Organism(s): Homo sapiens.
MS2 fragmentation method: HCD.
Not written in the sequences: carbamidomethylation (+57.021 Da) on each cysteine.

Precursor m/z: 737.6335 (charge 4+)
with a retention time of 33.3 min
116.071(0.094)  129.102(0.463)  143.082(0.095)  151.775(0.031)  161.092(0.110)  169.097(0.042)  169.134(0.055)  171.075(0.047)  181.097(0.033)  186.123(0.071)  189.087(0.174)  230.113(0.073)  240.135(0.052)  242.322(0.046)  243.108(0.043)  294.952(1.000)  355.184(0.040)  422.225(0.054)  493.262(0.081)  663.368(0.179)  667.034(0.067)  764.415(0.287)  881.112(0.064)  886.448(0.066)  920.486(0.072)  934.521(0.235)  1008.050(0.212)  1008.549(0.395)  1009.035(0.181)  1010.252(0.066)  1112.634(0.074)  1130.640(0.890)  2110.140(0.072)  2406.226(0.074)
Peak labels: y3^2+ at 161.092; y4 at 422.225; y5 at 493.262; y7 at 663.368; y8 at 764.415; y10 at 934.521; y12 at 1130.640; y21^2+ at 1008.050; b2 at 189.087; y1-H2O at 129.102; y12-H2O at 1112.634; b2-H2O at 171.075; int(PA) at 169.097; int(GK) at 186.123; int(TQ) at 230.113; int(QN) at 243.108; y21^2+ 13C at 1008.549
Shortlist:
- STTQNNTGKPATSSANQKPVGLTGLATSSK selected as M+1	90%
Chemical formula: C121H208N38O47
Calculated mass: 2945.5054 Da
Taxon: Homo sapiens
Precursor neutral mass: 2946.505 Da (M+1 peak)
Residues whose order the peaks leave open: S1-T2, T3-K9, P10-K18, P19-V20, G21-L22, G24-L25, S28-K30